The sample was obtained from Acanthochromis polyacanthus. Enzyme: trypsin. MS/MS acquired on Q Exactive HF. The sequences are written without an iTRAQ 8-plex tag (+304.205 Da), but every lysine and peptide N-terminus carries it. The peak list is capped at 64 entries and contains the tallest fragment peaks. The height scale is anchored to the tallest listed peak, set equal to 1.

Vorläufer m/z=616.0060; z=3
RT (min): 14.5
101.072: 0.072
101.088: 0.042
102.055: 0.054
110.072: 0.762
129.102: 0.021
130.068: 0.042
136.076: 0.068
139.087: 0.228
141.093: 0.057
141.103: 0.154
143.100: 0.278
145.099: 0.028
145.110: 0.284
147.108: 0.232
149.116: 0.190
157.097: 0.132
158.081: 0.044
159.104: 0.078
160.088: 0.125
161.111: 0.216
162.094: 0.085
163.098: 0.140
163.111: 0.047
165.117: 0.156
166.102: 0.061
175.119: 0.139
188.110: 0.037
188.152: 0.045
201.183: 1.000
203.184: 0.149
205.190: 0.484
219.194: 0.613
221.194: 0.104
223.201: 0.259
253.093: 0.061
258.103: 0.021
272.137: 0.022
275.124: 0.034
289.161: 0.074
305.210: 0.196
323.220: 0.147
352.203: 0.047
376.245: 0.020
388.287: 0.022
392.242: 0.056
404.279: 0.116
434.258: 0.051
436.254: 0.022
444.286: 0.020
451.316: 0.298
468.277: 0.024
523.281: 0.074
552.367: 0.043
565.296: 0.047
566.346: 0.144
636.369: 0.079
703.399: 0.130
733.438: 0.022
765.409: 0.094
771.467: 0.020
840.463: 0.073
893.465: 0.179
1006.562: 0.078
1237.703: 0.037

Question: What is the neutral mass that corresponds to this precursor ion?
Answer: Computed: 1844.996 Da. Method: (m/z − 1.00728) × 3.

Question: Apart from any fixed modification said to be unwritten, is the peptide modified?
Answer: No modifications to list.

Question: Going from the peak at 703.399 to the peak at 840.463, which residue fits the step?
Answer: The peaks are 137.064 apart, matching histidine (H) with residue mass 137.059.

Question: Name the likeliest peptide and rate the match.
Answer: SMLEQIHHDK - 99%

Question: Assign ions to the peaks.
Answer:
451.32  y1
566.35  y2
703.40  y3
352.20  y3(2+)
840.46  y4
392.24  b1
523.28  b2
636.37  b3
765.41  b4
893.47  b5
1006.56  b6
468.28  y5-H2O(2+)
101.07  imm. Q
102.06  imm. E
110.07  imm. H
305.21  cleaved tag

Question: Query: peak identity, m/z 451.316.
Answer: Ion y1 is the peak at m/z 451.316: the last residue (K), charge 1+.

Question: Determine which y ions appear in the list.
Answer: y1, y2, y3 and y4.

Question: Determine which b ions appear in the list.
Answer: b1, b2, b3, b4, b5 and b6.